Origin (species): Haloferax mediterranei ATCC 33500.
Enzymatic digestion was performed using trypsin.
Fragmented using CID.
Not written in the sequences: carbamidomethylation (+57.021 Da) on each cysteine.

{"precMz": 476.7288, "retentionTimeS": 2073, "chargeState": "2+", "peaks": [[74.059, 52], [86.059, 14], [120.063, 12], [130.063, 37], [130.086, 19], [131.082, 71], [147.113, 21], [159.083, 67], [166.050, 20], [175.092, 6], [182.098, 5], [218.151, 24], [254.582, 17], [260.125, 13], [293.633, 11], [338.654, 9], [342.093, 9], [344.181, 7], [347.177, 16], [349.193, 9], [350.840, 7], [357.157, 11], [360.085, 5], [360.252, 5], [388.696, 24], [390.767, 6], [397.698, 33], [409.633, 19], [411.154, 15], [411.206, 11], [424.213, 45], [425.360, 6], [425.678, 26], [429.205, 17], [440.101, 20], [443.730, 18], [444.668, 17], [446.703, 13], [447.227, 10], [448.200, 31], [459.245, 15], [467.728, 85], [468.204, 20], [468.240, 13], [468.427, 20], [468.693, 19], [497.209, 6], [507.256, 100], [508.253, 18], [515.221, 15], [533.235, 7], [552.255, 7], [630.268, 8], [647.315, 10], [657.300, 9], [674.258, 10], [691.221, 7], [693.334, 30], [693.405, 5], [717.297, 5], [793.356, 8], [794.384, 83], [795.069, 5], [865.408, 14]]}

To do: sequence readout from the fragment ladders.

Neutral mass 951.443 Da (precursor m/z 476.7288, 2+).

y ions: C-terminus first, starting mass water plus a proton (19.018):
y1 147.113: +128.095 = K
y2 218.151: +71.038 = A
y3 349.193: +131.042 = M
y5 507.256: +158.063 = a mass that would fit A + S, or G + T
y6 693.334: +186.078 = W
y7 794.384: +101.050 = T
y8 865.408: +71.024 = A
From the last y ion up to MH+: 87.04 = S

b series, N-terminal residue first, counted from a proton (1.007):
b(n) 260.125: +259.118 = a mass that would fit C(+57.02) + V, or K + M, or M + Q
b(n) 533.235: +273.110 = a mass that would fit C(+57.02) + L/I, or S + W

From b 533.235, y 507.256 and the neutral mass: 87.03 = S
From b 533.235, y 349.193 and the neutral mass: 71.03 = A

The peptide in the match is SATWSAMAK, at 951.448 Da by calculation.

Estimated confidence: probable
Matched peaks: 74.059 imm(T) | 130.086 y(1)-NH3 | 131.082 a(2) | 147.113 y(1) | 218.151 y(2) | 260.125 b(3) | 338.654 y(6)-NH3++ | 347.177 y(6)++ | 349.193 y(3) | 388.696 y(7)-H2O++ | 397.698 y(7)++ | 424.213 y(8)-H2O++ | 467.728 precursor-H2O++ | 507.256 y(5) | 515.221 b(5)-H2O | 533.235 b(5) | 693.334 y(6) | 717.297 b(7)-H2O | 794.384 y(7) | 865.408 y(8)